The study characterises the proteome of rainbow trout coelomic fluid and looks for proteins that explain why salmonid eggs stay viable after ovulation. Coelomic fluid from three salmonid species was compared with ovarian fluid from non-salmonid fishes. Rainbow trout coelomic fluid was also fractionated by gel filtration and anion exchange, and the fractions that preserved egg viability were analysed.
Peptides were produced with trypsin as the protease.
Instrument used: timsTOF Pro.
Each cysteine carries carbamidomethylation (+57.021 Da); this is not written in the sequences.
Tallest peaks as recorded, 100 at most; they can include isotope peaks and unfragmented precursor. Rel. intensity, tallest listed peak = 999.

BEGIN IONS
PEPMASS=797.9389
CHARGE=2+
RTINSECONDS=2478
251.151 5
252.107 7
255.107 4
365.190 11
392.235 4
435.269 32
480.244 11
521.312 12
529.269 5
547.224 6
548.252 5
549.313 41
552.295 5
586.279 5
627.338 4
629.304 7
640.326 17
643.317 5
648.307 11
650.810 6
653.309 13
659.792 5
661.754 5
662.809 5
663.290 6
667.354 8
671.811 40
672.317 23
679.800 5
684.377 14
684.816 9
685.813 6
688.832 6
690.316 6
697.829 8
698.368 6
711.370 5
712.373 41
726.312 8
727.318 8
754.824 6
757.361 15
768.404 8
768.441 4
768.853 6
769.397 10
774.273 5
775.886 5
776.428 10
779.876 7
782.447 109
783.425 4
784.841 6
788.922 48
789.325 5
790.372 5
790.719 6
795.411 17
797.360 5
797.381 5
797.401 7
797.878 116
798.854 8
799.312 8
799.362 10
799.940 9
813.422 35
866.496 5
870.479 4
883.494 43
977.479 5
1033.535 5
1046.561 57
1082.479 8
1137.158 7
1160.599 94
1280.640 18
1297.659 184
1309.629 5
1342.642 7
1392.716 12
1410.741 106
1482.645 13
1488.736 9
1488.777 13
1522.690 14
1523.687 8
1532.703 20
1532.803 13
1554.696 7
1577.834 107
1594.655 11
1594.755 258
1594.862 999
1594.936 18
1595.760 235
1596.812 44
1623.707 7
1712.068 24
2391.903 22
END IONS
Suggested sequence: AILHNYTPNPVTVR (0.90)
PTMs: none; Monoisotopic mass: 1593.8627 Da; Precursor mass error: +0.3 ppm; Explained intensity: 57%; Bonds covered: 6 of 13; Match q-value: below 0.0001
Labelled peaks:
internal LHN: 365.190
b(4): 435.269
b(5): 549.313
y(11)-H2O++: 640.326
a(6): 684.377
b(6): 712.373
y(7): 782.447
precursor-H2O++: 788.922
b(7)-H2O: 795.411
b(7): 813.422
y(8): 883.494
y(9): 1046.561
y(10): 1160.599
y(11)-NH3: 1280.640
y(11): 1297.659
y(12): 1410.741
precursor: 1594.862